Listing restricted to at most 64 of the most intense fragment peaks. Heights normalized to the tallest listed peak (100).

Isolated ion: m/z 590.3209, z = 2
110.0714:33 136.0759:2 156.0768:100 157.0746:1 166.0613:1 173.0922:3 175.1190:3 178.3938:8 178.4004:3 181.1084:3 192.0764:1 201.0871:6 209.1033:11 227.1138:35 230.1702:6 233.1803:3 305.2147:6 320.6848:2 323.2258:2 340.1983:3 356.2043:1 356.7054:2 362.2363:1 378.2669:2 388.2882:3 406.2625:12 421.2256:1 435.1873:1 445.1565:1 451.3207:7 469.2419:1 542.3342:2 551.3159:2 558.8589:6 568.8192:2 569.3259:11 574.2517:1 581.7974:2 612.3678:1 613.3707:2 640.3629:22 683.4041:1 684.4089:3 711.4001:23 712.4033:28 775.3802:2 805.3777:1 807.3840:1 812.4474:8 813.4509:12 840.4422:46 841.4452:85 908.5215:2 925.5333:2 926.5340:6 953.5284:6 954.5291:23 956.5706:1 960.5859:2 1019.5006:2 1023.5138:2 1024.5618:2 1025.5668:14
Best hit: [TMTpro]-TYAAEIAH 0.99
Mods: a TMTpro tag on the N-terminus
Backbone bonds with an ion: 7 of 7
Protein's organism: Saccharomyces cerevisiae
Measured neutral mass: 1178.627 Da
Specificity: one end was not made by the enzyme
Order not fixed by the main ion series: none
Peak annotations: 110.07: imm(H), 136.08: imm(Y), 156.08: y1, 173.09: internal AE-CO, 201.09: internal AE, 209.10: y2-H2O, 227.11: y2, 305.21: cleaved tag, 340.20: y3, 378.27: a1, 406.26: b1, 435.19: internal YAAE, 469.24: y4, 551.32: b2-H2O, 569.33: b2, 612.37: a3, 640.36: b3, 683.40: a4, 711.40: b4, 812.45: a5, 840.44: b5, 925.53: a6, 953.53: b6, 1024.56: b7

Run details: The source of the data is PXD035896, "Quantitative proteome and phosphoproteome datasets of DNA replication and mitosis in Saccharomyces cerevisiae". The sample was obtained from Saccharomyces cerevisiae. The sample: strain: W303; material: cells; genotype: wild type; medium: YEPD (yeast extract, peptone, glucose); method: TMT isobaric labelling. Digestion: trypsin. Fragmentation | HCD.